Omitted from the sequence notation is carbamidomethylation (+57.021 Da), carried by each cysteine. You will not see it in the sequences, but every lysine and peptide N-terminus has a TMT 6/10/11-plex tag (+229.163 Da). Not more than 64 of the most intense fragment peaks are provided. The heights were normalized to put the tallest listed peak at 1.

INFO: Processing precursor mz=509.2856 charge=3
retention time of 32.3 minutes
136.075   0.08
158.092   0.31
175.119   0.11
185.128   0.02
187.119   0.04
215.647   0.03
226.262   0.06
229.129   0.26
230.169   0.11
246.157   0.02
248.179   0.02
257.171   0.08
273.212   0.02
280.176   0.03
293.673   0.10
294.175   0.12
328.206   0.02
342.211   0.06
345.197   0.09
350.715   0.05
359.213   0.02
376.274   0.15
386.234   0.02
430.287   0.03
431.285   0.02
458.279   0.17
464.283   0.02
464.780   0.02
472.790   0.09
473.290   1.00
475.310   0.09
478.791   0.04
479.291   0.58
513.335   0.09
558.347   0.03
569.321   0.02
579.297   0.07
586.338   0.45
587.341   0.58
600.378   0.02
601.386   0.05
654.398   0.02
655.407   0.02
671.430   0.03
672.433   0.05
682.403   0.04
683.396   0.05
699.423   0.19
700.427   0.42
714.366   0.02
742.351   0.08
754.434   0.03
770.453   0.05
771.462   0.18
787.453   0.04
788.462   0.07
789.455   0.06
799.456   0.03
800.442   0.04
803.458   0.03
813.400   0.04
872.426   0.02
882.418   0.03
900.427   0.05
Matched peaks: [(376.274, "y1 +K"), (513.335, "y2 +H"), (257.171, "y2++"), (359.213, "b1 +E"), (579.297, "b3 +YG"), (742.351, "b4 +Y"), (813.400, "b5 +A"), (900.427, "b6 +S"), (882.418, "b6-H2O"), (714.366, "a4"), (136.075, "imm Y"), (230.169, "tag ion")]
Top candidate: EYGYASLHK - 90%
Modifications: only the fixed ones | Molecular formula: C65[13C]8H110N14[15N]2O19 | Theoretical neutral mass: 1524.8342 Da | Share of listed intensity explained: 12% | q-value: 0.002 | Source protein: Chromodomain-helicase-DNA-binding protein 1 (CHD1, O14646) | Location: 680-688 | Precursor neutral mass: 1524.835 Da

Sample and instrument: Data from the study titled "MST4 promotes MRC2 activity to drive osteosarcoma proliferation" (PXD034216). Sample organism: Homo sapiens. Sample conditions: strain: SaOS-2; material: osteosarcoma cells; tmt mix: MST4 overexpression and empty vector control, three replicates each. The protease used was trypsin. Peptides were fragmented with HCD and the spectra were recorded on Orbitrap Fusion.